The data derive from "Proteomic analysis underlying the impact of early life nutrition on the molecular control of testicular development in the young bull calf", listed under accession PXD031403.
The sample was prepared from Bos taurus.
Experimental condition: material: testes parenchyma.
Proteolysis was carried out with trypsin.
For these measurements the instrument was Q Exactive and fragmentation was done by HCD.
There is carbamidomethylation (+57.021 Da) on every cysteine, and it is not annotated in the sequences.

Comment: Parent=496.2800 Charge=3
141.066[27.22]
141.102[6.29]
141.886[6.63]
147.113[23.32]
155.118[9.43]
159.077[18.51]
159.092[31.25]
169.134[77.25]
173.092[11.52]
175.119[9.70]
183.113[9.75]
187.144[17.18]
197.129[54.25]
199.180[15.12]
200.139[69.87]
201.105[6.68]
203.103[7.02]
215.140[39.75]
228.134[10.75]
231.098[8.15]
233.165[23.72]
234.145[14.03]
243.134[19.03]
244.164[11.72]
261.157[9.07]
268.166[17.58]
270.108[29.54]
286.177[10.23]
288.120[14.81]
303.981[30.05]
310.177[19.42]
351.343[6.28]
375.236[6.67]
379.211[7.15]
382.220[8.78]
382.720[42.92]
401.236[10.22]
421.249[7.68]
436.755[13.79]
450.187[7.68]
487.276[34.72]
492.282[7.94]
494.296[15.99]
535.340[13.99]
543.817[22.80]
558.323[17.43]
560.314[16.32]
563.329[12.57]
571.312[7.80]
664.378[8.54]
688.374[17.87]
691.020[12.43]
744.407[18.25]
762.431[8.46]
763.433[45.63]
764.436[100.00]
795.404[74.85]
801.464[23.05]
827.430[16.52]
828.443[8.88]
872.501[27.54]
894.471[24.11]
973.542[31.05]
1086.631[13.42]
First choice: GTEILTALQHIYK (confidence 0.99)
Modifications: none
Molecular formula: C68H111N17O20
Calculated monoisotopic mass: 1485.8191 Da
Error: -0.6 ppm
Share of listed intensity explained: 28%
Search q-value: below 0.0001
Residues the ladder does not order: G1-T2, H10-I11
Assigned peaks:
ion	m/z
b2-H2O	141.066
y1	147.113
b2	159.077
int(LTA-H2O)	268.166
b3-H2O	270.108
int(LTA)	286.177
b3	288.120
y2	310.177
int(LQH)	379.211
y6 2+	401.236
y7 2+	436.755
y8 2+	487.276
y9 2+	543.817
y4	560.314
y5	688.374
y6	801.464
y7	872.501
y8	973.542
y9	1086.631